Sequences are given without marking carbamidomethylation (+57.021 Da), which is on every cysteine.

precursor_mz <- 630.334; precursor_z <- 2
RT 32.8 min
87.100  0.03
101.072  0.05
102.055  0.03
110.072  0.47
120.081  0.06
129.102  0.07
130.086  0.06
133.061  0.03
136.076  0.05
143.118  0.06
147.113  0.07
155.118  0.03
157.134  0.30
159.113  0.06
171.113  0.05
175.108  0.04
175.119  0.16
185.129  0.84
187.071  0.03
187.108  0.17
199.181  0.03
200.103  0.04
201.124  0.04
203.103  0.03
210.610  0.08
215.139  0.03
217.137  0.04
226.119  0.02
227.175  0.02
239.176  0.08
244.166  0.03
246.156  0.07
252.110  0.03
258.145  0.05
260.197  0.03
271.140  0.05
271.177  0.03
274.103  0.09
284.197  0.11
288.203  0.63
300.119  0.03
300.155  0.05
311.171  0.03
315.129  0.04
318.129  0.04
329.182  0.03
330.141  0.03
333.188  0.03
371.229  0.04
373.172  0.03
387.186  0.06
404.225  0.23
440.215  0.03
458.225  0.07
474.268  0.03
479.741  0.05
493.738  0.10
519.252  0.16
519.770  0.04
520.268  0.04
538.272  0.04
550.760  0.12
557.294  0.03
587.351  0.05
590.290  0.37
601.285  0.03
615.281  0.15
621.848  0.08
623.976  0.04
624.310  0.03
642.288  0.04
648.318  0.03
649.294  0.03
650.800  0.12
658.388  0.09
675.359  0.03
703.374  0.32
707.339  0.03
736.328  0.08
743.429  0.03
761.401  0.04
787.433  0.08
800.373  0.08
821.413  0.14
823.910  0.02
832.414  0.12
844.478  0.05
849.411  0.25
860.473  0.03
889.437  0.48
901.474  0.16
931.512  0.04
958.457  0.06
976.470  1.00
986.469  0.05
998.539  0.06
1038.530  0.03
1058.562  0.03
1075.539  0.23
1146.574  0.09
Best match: LAVSGELADASAR - 99%
Elemental formula: C52H90N16O20; Calculated mass: 1258.6517 Da; Share of listed intensity explained: 53%; Backbone bonds with an ion: 12 of 12; Protein match: Chemotaxis protein CheA (pilL2, Q0KDN3); Residues: 588-600; Observed mass: 1258.653 Da
Ion assignments:
m/z 102.06: immonium E
m/z 143.12: internal AV-CO
m/z 157.13: a2
m/z 159.11: internal VS-CO
m/z 171.11: internal AV
m/z 175.12: y1
m/z 185.13: b2
m/z 187.07: internal GE
m/z 187.11: internal VS
m/z 246.16: y2
m/z 258.15: internal AVS
m/z 274.10: internal SGE
m/z 284.20: b3
m/z 300.16: internal GEL
m/z 333.19: y3
m/z 371.23: b4
m/z 373.17: internal VSGE
m/z 387.19: internal SGEL
m/z 404.23: y4
m/z 519.25: y5
m/z 538.27: y11++
m/z 557.29: b6
m/z 590.29: y6
m/z 703.37: y7
m/z 832.41: y8
m/z 889.44: y9
m/z 958.46: y10-H2O
m/z 976.47: y10
m/z 1075.54: y11
m/z 1146.57: y12
Further peaks fit a co-eluting peptide: SREFESIHNEAIADLR, 3+, precursor 629.65. Ions: y2 288.20, y4 474.27, y5 587.35, b5 649.29, y6 658.39, b6 736.33, y7 787.43, b7 849.41, y8 901.47, b8 986.47, y9 1038.53

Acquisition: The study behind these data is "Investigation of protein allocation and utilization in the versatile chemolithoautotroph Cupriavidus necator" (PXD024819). Sample from Cupriavidus necator H16. The study asks how the chemolithoautotroph Cupriavidus necator H16 allocates its proteome across growth conditions. Cells were grown in chemostats limited by fructose, formate, succinate or ammonium, with the dilution (growth) rate raised stepwise from 0.05 to 0.25 per hour. Steady-state proteomes were quantified label-free and used to constrain a resource balance analysis model. The sample: strain: H16 (DSM 428); genome: GCA_000009285.2; material: whole cells; setting: chemostat steady state; medium: minimal medium, ammonium limitation (fructose carbon source); dilution rate: 0.25 per hour. Peptides were produced with trypsin as the protease. Fragmentation was carried out by HCD, with Q Exactive HF as the instrument.